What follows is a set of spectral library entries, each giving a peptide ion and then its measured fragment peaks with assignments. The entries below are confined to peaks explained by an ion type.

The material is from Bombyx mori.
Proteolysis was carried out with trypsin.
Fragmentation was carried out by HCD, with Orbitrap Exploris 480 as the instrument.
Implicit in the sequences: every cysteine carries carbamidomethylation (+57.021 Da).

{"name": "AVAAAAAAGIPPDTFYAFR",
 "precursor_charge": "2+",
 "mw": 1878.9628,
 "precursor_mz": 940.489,
 "mz": [1496.75, 1283.65, 1226.62, 1113.54, 1096.52, 804.41, 654.36, 597.34, 455.27, 384.22, 322.19, 313.19, 304.18, 242.15, 175.12, 171.11],
 "intensity": [8, 26, 7, 100, 8, 18, 11, 9, 9, 15, 12, 12, 10, 12, 32, 8],
 "annotation": ["y14", "y11", "y10", "y9", "y9-NH3", "y6", "b9", "b8", "b6", "b5", "y2", "b4", "y2-H2O", "b3", "y1", "b2"]}
Match confidence: 99%

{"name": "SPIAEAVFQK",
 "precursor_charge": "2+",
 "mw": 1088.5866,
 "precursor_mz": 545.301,
 "mz": [905.51, 792.43, 721.39, 592.35, 569.29, 521.31, 501.79, 422.24, 385.21, 371.19, 369.21, 300.16, 298.18, 282.18, 280.17, 276.14, 275.17, 272.12, 258.14, 257.16, 211.14, 201.09, 185.13, 185.09, 183.15, 157.13, 157.10, 147.11, 130.09, 129.10, 120.08],
 "intensity": [32, 94, 35, 25, 9, 13, 11, 54, 8, 15, 12, 9, 24, 7, 13, 20, 23, 22, 23, 14, 18, 12, 8, 81, 51, 9, 100, 31, 19, 45, 48],
 "annotation": ["y8", "y7", "y6", "y5", "b6", "y4", "y9^2", "y3", "internal-IAEA", "internal-AEAV", "b4", "internal-EAV", "b3", "internal-PIA", "b3-H2O", "internal-FQ", "y2", "internal-AEA", "y2-NH3", "y2-H2O", "internal-PI", "internal-AE", "internal-IA", "b2", "internal-PI-CO", "internal-IA-CO", "a2", "y1", "y1-NH3", "y1-H2O", "imm F"]}
Match confidence: 99%

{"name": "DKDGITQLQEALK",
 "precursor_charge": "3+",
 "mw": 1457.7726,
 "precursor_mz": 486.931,
 "mz": [812.45, 701.42, 588.34, 571.32, 529.27, 501.27, 460.28, 416.17, 331.24, 260.20, 244.13, 227.10, 226.12],
 "intensity": [44, 100, 72, 49, 52, 37, 49, 33, 55, 70, 29, 30, 32],
 "annotation": ["y7-NH3", "y6", "y5", "y5-NH3", "b5", "a5", "y4", "b4", "y3", "y2", "b2", "b2-NH3", "b2-H2O"]}
Match confidence: 99%